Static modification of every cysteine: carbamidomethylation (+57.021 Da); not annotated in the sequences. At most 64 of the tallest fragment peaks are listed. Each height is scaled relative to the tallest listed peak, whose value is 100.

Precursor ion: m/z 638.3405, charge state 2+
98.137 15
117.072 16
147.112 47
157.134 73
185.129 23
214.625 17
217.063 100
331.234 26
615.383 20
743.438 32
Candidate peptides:
#1 ALSNM(ox)GAGNIALK, probable
Modified residues: oxidation on M5; Theoretical neutral mass: 1274.6653 Da; Protein's organism: Streptococcus mutans; Order taken from the database: A1-L2, S3-M5, G6-A7, G8-I10, A11-L12
Annotated peaks:
98.137 15 "?"
117.072 16 "?"
147.112 47 "y1"
157.134 73 "a2"
185.129 23 "b2"
214.625 17 "?"
217.063 100 "?"
331.234 26 "y3"
615.383 20 "y6"
743.438 32 "y8"

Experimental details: Sample species: Streptococcus mutans serotype C. The sample: material: cytoplasmic membrane; medium: Terleckyj defined medium; genotype: sfp deletion. The digesting enzyme was trypsin. Spectra were acquired on Q Exactive HF.